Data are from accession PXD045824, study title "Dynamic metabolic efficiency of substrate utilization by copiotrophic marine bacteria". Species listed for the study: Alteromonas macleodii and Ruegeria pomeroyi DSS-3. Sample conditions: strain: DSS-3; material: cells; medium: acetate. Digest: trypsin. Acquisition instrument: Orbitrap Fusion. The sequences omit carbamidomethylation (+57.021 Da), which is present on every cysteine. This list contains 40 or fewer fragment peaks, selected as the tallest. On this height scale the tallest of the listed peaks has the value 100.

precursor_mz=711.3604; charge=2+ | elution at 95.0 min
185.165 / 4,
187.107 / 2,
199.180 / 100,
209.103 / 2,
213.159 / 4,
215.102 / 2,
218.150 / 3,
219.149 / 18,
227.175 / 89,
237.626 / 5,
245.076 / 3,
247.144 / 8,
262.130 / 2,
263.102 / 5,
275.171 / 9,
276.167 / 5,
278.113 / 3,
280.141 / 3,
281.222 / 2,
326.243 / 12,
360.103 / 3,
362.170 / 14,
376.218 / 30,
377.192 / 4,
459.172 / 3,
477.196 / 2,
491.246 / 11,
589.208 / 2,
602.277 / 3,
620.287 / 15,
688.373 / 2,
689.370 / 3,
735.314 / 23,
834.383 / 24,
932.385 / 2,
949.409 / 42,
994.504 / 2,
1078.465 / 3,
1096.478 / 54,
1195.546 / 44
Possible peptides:
  LIVFDVDEDTGAK | 99%
Monoisotopic mass: 1420.7086 Da | Precursor error: -1.6 ppm | Protein match: DNA-directed RNA polymerase subunit beta (rpoB, Q5LMQ5) | Organism: Ruegeria pomeroyi | Precursor neutral mass: 1420.706 Da
Ions assigned: 218.15 is y2+ | 275.17 is y3+ | 376.22 is y4+ | 491.25 is y5+ | 620.29 is y6+ | 735.31 is y7+ | 834.38 is y8+ | 949.41 is y9+ | 1096.48 is y10+ | 1195.55 is y11+ | 227.18 is b2+ | 326.24 is b3+ | 602.28 is y6-H2O+ | 932.39 is y9-NH3+ | 1078.47 is y10-H2O+ | 199.18 is a2+ | 185.17 is int. IV-CO | 187.11 is int. DV-CO | 213.16 is int. IV | 215.10 is int. DV | 219.15 is int. VF-CO | 245.08 is int. DE | 247.14 is int. VF | 263.10 is int. FD | 360.10 is int. DED | 362.17 is int. VFD | 459.17 is int. DVDE | 477.20 is int. FDVD